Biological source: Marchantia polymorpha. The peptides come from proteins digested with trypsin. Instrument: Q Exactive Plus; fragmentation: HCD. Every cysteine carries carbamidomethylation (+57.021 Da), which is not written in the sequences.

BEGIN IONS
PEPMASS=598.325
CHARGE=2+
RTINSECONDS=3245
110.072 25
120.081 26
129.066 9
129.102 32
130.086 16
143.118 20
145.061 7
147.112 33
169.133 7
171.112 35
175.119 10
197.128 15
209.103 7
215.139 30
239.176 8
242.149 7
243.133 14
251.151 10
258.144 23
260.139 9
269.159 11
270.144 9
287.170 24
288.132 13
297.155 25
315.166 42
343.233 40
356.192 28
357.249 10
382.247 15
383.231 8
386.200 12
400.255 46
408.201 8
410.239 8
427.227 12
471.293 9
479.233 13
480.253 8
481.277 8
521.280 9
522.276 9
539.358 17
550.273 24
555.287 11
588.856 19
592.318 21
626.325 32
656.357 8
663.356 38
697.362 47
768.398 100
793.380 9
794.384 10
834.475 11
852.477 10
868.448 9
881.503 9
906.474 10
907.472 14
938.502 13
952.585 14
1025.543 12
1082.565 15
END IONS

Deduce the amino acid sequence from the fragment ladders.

A neutral mass of 1194.635 Da follows from the precursor at m/z 598.325 with charge 2+.

We read the y series from the C-terminus, starting from water plus a proton (19.018):
y ion 356.192: +337.174 = an open gap
y ion 427.227: +71.035 = A
y ion 555.287: +128.060 = Q
y ion 626.325: +71.038 = A
y ion 697.362: +71.037 = A
y ion 768.398: +71.036 = A
y ion 938.502: +170.104 = perhaps A + V, or G + L/I (order unknown)
y ion 1025.543: +87.041 = S
y ion 1082.565: +57.022 = G
Delta mass, final y ion to intact peptide (MH+): 113.08 = L/I

b series, read from the N-terminus, beginning at a proton (1.007):
b2 171.112: +170.105 = perhaps A + V, or G + L/I (order unknown)
b3 258.144: +87.032 = S
b4 315.166: +57.022 = G

Between the cleavages of b 315.166 and y 768.398, by the precursor mass: 113.09 = L/I

What the steps support is LGSGLAAAQA[337.174]; they leave the rest open. L = Leu or Ile.

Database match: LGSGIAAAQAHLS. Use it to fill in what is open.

The gap of 337.174 is HLS, calculated 337.175.
Total: 1194.636 Da calculated, 1194.635 Da from the precursor.

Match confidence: very strong, 99%
Fragment matches:
* 768.398 = y8
* 697.362 = y7
* 315.166 = b4
* 171.112 = b2
* 626.325 = y6
* 356.192 = y3
* 110.072 = imm. H
* 297.155 = b4-H2O
* 287.170 = a4
* 258.144 = b3
* 143.118 = a2
* 1082.565 = y12
* 938.502 = y10
* 427.227 = y4
* 1025.543 = y11
* 555.287 = y5
* 408.201 = int AQAH
* 480.253 = b11-H2O 2+
* 410.239 = b5-H2O
* 481.277 = b6-H2O
* 242.149 = int GIA